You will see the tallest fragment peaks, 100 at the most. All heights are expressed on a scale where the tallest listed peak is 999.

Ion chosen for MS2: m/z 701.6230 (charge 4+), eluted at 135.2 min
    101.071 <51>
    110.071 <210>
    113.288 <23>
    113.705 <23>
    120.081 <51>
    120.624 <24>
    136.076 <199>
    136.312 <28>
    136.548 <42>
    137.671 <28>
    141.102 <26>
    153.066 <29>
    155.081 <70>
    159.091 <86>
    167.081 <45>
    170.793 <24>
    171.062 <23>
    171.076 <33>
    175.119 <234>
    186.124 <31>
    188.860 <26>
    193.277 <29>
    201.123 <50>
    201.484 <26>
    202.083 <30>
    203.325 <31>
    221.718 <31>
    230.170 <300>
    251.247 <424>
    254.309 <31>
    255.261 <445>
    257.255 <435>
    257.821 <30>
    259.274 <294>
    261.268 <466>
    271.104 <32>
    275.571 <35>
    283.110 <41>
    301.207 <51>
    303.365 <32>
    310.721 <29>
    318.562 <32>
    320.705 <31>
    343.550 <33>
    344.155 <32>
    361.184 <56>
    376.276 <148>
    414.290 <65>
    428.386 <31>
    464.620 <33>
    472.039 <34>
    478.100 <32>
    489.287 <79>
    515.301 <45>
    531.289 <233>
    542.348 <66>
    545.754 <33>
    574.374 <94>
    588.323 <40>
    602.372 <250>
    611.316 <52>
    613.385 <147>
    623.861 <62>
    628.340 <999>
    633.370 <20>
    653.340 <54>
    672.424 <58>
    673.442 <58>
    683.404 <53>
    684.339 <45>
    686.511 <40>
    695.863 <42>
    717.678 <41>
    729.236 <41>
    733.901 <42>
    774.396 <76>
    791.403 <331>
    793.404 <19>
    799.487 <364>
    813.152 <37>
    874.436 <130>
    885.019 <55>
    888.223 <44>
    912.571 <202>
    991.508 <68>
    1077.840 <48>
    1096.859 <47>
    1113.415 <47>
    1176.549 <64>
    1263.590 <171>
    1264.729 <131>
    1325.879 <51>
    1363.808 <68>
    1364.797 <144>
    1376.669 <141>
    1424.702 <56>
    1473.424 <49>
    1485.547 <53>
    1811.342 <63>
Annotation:
175.119,y1 +R
361.184,y3 +AD
531.289,y5 +GI
628.340,y6 +P
791.403,y7 +Y
1264.729,b7
1363.808,b8 +V
344.155,y3-NH3
611.316,y6-NH3
874.436,y8-CH4SO
1263.590,y13-CH4SO
623.861,b7-H2O^2+
202.083,internal SGG
136.076,imm Y
230.170,intact tag
Sequences that fit: {"[+229.1629]-K[+229.1629]DLYANTVLSGGSTM[+15.9949]YPGIADR": "90%"}
Calculated mass: 2802.4628 Da
Precursor mass error: +0.0 ppm
Share of listed intensity explained: 31%
Bond coverage: 7 of 21
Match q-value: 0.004

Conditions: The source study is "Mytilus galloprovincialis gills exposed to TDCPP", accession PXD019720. Derived from Mytilus galloprovincialis. The sample: run type: fraction series; material: gills; mixed conditions: control, solvent control (acetone) and TDCPP 10 µg/L at 7 and 28 days; extract: high pH reversed-phase peptide fraction; fraction: fraction 7. The sample was digested using trypsin. What were the spectra measured on? LTQ Orbitrap Elite.